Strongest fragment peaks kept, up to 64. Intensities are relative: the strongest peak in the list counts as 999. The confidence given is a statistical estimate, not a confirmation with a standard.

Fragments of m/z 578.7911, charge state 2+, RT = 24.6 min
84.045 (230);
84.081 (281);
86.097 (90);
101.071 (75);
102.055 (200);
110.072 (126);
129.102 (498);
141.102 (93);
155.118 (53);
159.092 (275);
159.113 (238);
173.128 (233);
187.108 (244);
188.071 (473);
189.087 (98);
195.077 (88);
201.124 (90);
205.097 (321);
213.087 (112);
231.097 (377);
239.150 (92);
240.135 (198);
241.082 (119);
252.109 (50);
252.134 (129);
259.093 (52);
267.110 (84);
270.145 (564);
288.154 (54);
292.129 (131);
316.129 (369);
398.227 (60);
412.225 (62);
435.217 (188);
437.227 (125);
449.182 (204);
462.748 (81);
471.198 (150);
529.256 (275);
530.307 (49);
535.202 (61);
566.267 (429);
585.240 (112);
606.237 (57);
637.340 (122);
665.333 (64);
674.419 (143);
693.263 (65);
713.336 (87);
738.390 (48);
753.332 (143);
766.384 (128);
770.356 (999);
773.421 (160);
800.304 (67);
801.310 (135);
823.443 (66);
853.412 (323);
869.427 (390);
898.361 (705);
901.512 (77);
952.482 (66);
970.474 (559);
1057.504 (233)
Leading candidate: VSTVGKNHEW
P(correct): 99%
Modified residues: none; Theoretical neutral mass: 1155.5673 Da; Error: +0.3 ppm; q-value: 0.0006; Precursor neutral mass: 1155.568 Da; Residues the ladder does not order: none
Fragment annotation: y6 at 770.356, b3-H2O at 270.145, y8 at 970.474, y7 at 869.427, y2-H2O at 316.129, y1 at 205.097, imm K-NH3 at 84.081, y9++ at 529.256, imm W at 159.092, b2 at 187.108, a2 at 159.113, y9 at 1057.504, int. TV-CO at 173.128, imm E-H2O at 84.045, imm E at 102.055, y7++ at 435.217, y3 at 471.198, y6-NH3 at 753.332, imm H at 110.072, int. GKNH at 437.227, y4 at 585.240, int. ST at 189.087, int. TV at 201.124, y5 at 713.336, int. HE at 267.110, b9 at 952.482, b8 at 823.443, b8++ at 412.225, b3 at 288.154, int. NH at 252.109

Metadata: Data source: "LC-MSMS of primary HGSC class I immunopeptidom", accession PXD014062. Species sampled: Homo sapiens. Survey of the MHC class I immunopeptidome of primary high-grade serous ovarian cancer tumors to find tumor-specific antigens, including those from non-exonic and aberrantly expressed sequences. Each tumor was analysed separately, with some tumors injected twice; there are no treatment or control groups. Experimental condition: material: ovarian tumor tissue; clinical group: high-grade serous ovarian carcinoma; extract: MHC class I immunoprecipitated peptides (W6/32). No digest: the peptides were measured without adding a protease. Instrument for these spectra: Q Exactive HF.